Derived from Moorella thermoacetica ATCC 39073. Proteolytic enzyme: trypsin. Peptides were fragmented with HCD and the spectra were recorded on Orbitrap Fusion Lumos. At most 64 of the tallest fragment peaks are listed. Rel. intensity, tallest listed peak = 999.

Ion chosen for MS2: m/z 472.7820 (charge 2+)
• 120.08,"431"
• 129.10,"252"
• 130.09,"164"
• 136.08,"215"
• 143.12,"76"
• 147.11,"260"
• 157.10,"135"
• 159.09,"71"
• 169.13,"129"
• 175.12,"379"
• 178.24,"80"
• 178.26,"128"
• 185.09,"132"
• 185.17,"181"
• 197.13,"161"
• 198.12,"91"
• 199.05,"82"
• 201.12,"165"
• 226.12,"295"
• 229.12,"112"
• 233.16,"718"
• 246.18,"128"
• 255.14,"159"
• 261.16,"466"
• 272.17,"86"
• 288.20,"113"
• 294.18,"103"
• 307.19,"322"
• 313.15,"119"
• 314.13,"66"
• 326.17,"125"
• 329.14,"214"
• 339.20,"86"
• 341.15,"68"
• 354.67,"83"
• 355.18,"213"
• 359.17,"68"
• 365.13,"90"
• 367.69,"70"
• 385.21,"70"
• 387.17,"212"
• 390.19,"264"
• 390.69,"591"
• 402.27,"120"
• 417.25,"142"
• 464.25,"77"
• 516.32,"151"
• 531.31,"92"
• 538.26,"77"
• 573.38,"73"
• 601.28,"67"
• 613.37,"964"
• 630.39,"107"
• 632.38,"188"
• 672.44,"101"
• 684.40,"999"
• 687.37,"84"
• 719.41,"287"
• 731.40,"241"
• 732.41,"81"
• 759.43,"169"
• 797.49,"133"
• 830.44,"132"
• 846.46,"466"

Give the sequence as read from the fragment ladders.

Precursor neutral mass is 943.549 Da (m/z 472.7820, charge state 2+).

The y ions, taken from the C-terminus, build up from water plus a proton (19.018):
y1 175.12: +156.10 = R
y3 417.25: +242.13 = a gap that may be E + L/I, or K + N (this step gives no order)
y4 516.32: +99.07 = V
y5 613.37: +97.05 = P
y6 684.40: +71.03 = A
y7 797.49: +113.09 = L/I
Remaining mass between the last y ion and MH+: 147.07 = F

The steps fix FLAPV[242.13]R, where a mass stands for residues that they leave open. L is written for L/I.

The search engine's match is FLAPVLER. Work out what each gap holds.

242.13 = LE (calculated 242.127)
Total: 943.549 Da calculated, 943.549 Da from the precursor.

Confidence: very high, 99%
Peak assignments:
Imm-F: 120.08
y1: 175.12
a2: 233.16
b2: 261.16
y5^2+: 307.19
y3: 417.25
y4: 516.32
y5: 613.37
y6: 684.40
y7: 797.49